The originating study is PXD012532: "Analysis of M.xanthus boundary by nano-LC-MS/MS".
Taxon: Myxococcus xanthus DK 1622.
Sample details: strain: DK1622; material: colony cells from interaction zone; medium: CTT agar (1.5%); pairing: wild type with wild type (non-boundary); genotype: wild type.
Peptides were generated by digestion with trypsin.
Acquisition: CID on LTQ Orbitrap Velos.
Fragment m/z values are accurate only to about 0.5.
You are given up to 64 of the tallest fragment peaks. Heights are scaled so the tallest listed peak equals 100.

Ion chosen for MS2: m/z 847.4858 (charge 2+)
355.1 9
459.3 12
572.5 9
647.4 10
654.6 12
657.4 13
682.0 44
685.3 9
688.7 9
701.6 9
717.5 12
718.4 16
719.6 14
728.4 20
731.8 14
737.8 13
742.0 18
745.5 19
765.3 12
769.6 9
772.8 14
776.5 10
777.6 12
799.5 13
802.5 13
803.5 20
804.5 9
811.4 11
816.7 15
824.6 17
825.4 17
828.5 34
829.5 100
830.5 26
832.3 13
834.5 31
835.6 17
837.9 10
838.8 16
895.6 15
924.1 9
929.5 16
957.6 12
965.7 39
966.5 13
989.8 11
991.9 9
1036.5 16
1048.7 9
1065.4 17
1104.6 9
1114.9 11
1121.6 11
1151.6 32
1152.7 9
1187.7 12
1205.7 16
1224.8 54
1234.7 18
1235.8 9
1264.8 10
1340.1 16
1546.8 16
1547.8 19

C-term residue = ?
Lysine (K)

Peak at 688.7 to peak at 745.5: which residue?
The gap equals 56.8 and corresponds to glycine (G), which has a residue mass of 57.0.

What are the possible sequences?
#1 GVVVDPAVLVGEIDALK: firm

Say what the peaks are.
355.1 b(4), 688.7 y(6), 728.4 y(7)-NH3, 745.5 y(7), 769.6 y(15) 2+, 838.8 precursor-H2O 2+, 957.6 y(9), 1224.8 y(12), 1547.8 b(16)

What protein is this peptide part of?
Adenylosuccinate synthetase (purA, Q1D936), residues 71 to 87.

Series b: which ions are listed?
b4 and b16.